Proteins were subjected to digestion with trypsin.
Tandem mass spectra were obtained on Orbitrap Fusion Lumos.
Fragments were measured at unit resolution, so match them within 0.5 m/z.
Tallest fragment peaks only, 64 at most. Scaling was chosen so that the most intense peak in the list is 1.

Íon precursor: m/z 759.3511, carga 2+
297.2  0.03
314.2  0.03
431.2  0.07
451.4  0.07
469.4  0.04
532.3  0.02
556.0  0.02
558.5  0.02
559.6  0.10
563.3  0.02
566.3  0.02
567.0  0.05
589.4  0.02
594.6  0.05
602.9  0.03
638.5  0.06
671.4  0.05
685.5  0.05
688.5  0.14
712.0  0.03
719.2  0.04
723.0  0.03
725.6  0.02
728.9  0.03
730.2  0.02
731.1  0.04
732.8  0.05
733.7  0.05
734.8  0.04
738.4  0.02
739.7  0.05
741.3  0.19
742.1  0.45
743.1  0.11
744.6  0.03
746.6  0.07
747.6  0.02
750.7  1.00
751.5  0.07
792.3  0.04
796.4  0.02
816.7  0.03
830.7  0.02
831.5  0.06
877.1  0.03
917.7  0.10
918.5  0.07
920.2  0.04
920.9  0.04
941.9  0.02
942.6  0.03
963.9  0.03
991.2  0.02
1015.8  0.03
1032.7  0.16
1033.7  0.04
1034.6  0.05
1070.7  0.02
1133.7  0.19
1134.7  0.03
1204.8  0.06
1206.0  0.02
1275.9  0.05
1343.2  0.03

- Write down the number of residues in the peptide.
  Length: 13 residues.

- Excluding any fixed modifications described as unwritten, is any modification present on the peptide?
  No, none to report.

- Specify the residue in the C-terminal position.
  Arginine, i.e. R.

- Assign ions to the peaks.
  y(4): 559.6
y(5): 688.5
y(6): 816.7
y(7): 917.7
y(8): 1032.7
y(9): 1133.7
y(10): 1204.8
y(11): 1275.9
b(8): 830.7
y(5)-NH3: 671.4
b(3)-NH3: 297.2
b(5)-NH3: 469.4
b(7)-NH3: 685.5
b(9)-NH3: 942.6
b(10)-NH3: 1070.7
parent-H2O++: 750.7
y(8) iso1: 1033.7
y(9) iso1: 1134.7
y(10) iso1: 1206.0

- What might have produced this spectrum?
  QNAATDTQEQQQR - very high, 99%